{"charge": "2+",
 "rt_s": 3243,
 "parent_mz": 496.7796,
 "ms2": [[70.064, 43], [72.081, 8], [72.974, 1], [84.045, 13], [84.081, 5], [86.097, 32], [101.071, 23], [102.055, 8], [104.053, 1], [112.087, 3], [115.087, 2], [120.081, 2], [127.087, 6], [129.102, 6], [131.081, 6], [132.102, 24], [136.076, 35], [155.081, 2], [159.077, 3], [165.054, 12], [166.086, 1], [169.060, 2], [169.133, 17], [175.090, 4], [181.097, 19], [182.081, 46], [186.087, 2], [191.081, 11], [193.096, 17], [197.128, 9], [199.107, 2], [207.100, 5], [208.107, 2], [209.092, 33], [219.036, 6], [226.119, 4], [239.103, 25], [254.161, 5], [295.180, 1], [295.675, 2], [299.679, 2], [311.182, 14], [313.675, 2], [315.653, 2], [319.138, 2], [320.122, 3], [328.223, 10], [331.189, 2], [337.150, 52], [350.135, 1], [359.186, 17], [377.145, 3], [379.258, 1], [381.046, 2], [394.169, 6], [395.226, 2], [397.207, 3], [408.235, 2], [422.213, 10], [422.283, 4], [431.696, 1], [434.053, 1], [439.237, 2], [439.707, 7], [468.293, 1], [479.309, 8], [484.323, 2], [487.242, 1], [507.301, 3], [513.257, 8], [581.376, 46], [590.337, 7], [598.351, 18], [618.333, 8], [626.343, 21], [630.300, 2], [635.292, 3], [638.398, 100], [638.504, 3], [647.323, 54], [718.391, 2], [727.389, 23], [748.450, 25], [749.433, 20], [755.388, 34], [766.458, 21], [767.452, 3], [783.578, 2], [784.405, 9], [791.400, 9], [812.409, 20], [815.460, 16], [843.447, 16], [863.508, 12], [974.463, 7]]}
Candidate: EPQGPRPVL
Confidence in the match: 0.99
Could also be: none in contention
PTMs: none
Formula: C44H73N13O13
Calculated mass: 991.5451 Da
Backbone bonds with an ion: 7 of 8
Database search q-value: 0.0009
Residues the ladder does not order: P7-V8
What each peak is: 638.398 = y6 | 647.323 = b6-H2O | 337.150 = b3-H2O | 581.376 = y5 | 70.064 = Imm-P | 209.092 = b2-H2O | 86.097 = Imm-L/I | 132.102 = y1 | 101.071 = Imm-Q | 766.458 = y7 | 749.433 = y7-NH3 | 169.133 = internal PV-CO | 843.447 = b8-H2O | 311.182 = internal GPR | 84.045 = Imm-E-H2O | 863.508 = y8 | 328.223 = y3 | 197.128 = internal PV | 102.055 = a1 | 72.081 = Imm-V | 394.169 = b4-H2O | 127.087 = internal GP-CO | 254.161 = internal PR | 226.119 = internal PQ | 112.087 = Imm-R-NH3 | 199.107 = a2 | 408.235 = internal GPRP | 155.081 = internal GP | 186.087 = internal QG | 484.323 = y4 | 439.237 = internal QGPR
Likely co-fragmented peptide: AMRPGLEGY/2 at m/z 497.25, with 182.081 = y1 | 239.103 = y2 | 359.186 = b3 | 513.257 = b5 | 626.343 = b6 | 755.388 = b7 | 791.400 = y7 | 812.409 = b8

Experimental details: Sample species: Homo sapiens. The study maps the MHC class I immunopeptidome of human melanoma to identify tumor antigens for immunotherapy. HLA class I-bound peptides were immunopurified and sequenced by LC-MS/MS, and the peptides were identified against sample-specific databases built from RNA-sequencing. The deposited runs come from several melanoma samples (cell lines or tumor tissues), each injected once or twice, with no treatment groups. Conditions of this sample: extract: MHC class I immunoprecipitated peptides. Peptides analyzed as is, no protease digest. MS used: orbitrap.